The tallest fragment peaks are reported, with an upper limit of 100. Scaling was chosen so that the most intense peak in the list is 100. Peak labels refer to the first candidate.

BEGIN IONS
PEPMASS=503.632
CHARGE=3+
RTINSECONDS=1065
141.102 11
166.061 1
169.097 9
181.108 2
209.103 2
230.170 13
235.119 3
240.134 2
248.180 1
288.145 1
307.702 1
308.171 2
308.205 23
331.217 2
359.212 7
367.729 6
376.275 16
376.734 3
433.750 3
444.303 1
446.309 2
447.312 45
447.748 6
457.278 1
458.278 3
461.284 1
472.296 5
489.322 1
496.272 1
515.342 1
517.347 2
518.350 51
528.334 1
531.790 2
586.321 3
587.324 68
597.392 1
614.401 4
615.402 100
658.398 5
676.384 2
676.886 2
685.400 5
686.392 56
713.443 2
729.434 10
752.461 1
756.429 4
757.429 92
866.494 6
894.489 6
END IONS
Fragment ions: y1 +K[TMT6plex] = 376.28, y2 +A = 447.31, y3 +A = 518.35, y4 +P = 615.40, y4^2 = 308.21, y5 +H = 752.46, y5^2 = 376.73, b1 +[TMT6plex]-E = 359.21, b2 +L = 472.30, b3 +D = 587.32, b4 +V = 686.39, b5 +A = 757.43, b6 +H = 894.49, b6^2 = 447.75, b7^2 +P = 496.27, b8^2 +A = 531.79, y4-H2O = 597.39, a1 = 331.22, a2 = 444.30, a4 = 658.40, a5 = 729.43, a6 = 866.49, internal-PA-CO = 141.10, internal-PA = 169.10, internal-AH-CO = 181.11, internal-AH = 209.10, internal-HP = 235.12, internal-PAA = 240.13, internal-VAH = 308.17, tag ion = 230.17
Best candidate: [TMT6plex]-ELDVAHPAAK[TMT6plex]
Assignment confidence: near certain, 99%
Other candidates: none found
Mods: a TMT 6/10/11-plex tag on the N-terminus and a TMT 6/10/11-plex tag on K10

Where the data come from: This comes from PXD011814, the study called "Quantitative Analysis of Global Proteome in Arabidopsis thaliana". Taxonomy: Arabidopsis thaliana. Conditions of this sample: material: seedling. Cleavage enzyme: trypsin. Spectra were acquired by HCD fragmentation; the instrument was Q Exactive.